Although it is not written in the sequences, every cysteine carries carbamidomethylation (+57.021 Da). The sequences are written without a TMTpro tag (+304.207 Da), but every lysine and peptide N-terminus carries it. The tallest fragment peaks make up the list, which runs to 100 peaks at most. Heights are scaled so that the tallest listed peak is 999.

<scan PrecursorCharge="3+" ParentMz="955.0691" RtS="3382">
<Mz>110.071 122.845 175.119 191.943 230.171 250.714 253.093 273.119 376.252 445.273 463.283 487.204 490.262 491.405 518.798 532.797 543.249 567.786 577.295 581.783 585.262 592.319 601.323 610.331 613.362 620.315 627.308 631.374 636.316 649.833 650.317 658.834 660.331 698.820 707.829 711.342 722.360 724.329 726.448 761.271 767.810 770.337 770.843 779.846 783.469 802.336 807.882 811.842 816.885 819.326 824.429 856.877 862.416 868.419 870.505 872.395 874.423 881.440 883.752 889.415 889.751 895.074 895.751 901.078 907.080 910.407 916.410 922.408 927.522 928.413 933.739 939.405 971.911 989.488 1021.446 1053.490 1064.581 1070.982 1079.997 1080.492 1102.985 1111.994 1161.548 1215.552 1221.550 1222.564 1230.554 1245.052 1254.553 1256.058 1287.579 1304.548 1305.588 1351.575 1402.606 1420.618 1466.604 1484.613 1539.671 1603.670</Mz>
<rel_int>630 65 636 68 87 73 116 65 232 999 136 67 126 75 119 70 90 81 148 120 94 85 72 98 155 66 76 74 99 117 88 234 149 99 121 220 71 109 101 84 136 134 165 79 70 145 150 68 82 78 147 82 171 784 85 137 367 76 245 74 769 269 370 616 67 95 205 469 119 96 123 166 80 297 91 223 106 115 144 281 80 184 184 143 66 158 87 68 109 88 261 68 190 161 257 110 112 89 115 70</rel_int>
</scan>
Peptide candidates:
  AS[+79.9663]PALGSGHHDGS[+79.9663]GDSLEM[+15.9949]SSLDR [almost certain]
Modifications: phosphorylation on S2, phosphorylation on S13 and oxidation on M19; Formula: C103[13C]7H178N32[15N]2O49P2S; Calculated monoisotopic mass: 2862.1853 Da; Precursor mass error: +0.0 ppm; Bond coverage: 13 of 23; Stretches of unproven order: P3-A4, S7-H9, G12-D15, S16-E18, S21-D23
Fragment assignments: 445.27 -> b2-H3PO4 | 175.12 -> y1 | 110.07 -> immonium H | 922.41 -> precursor-H3PO4 3+ | 989.49 -> y9-CH4SO | 658.83 -> b11-H3PO4 2+ | 376.25 -> b1 | 1053.49 -> y9 | 711.34 -> b4 | 1111.99 -> y22-H3PO4 2+ | 770.84 -> b13-H3PO4 2+ | 1351.58 -> y13-H3PO4 | 613.36 -> b4-H3PO4 | 660.33 -> y6-CH4SO | 577.30 -> y5 | 824.43 -> b5 | 802.34 -> y15-H3PO4 2+ | 490.26 -> y4 | 933.74 -> precursor-CH4SO 3+ | 707.83 -> b11 2+ | 581.78 -> b9 2+ | 927.52 -> b8-H3PO4 | 1466.60 -> y14-H3PO4 | 724.33 -> y6 | 1064.58 -> b9-H3PO4 | 726.45 -> b5-H3PO4 | 698.82 -> b11-H2O 2+ | 1021.45 -> b18-H3PO4 2+ | 543.25 -> b2 | 650.32 -> b10 2+ | 870.51 -> b7-H3PO4 | 856.88 -> b15-H3PO4 2+ | 881.44 -> b6 | 601.32 -> b10-H3PO4 2+ | 532.80 -> b9-H3PO4 2+ | 1603.67 -> y15-H3PO4 | 783.47 -> b6-H3PO4 | 273.12 -> y2-NH3

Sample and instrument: The origin of the sample is Mus musculus. Sample conditions: material: whole brain; time: postnatal day 21; extract: phosphopeptide immunoaffinity enrichment. The digest was prepared with trypsin. Spectra were recorded on Orbitrap Fusion using HCD fragmentation.